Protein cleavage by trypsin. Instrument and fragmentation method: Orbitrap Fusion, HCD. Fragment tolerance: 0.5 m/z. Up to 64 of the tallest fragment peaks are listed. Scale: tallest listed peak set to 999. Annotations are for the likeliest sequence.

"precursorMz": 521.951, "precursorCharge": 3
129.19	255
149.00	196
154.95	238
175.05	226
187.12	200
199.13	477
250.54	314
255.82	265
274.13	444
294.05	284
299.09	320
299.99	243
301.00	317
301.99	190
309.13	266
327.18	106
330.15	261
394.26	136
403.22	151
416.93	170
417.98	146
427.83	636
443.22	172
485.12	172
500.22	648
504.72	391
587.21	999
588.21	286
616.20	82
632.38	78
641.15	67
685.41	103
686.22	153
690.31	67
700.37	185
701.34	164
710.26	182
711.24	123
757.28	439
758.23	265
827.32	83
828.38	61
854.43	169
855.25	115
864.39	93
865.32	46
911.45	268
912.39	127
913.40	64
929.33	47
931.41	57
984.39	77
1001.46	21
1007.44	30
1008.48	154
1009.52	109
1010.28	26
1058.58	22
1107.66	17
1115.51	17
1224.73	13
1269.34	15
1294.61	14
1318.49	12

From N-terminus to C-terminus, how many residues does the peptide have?
Length: 15 residues.

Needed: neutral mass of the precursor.
A neutral mass of 1562.831 Da follows from (m/z − 1.00728) × 3.

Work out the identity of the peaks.
175.05	y(1) +R
274.13	y(2) +V
403.22	y(3) +E
500.22	y(4) +P
250.54	y(4)^2
587.21	y(5) +S
294.05	y(5)^2
700.37	y(6) +I
757.28	y(7) +G
854.43	y(8) +P
427.83	y(8)^2
911.45	y(9) +G
1008.48	y(10) +P
504.72	y(10)^2
485.12	b(4)
327.18	b(6)^2 +AP
710.26	b(7) +G
864.39	b(9) +PG
686.22	b(14)-18^2
199.13	a(2)
588.21	y(5) isotope
758.23	y(7) isotope
855.25	y(8) isotope
865.32	b(9) isotope
912.39	y(9) isotope
1009.52	y(10) isotope

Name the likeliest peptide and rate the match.
IIEEAPGPGISPEVR (very high)